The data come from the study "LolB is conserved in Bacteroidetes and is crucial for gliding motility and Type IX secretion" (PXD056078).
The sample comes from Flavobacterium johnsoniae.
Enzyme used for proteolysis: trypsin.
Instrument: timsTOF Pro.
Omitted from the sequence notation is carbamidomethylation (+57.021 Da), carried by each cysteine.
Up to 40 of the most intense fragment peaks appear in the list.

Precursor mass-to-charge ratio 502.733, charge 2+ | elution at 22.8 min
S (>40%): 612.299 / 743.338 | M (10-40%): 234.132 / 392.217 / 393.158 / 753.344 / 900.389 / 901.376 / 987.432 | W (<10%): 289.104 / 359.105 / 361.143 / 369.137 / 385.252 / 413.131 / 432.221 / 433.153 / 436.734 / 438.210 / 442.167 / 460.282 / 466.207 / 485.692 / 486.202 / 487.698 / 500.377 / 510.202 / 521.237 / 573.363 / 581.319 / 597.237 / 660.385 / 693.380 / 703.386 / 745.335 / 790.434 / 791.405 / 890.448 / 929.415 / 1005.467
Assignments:
y4 392.217
y6 612.299
y7 743.338
b3 393.158
b4-NH3 433.153
Top candidate: NFMGYSASK
Confidence in the match: highly likely
Mods: none
Chemical formula: C44H65N11O14S
Theoretical neutral mass: 1003.4433 Da
Intensity explained: 44%
Bond coverage: 3 of 8
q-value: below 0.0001
Order taken from the database: N1-F2, G4-Y5, S6-K9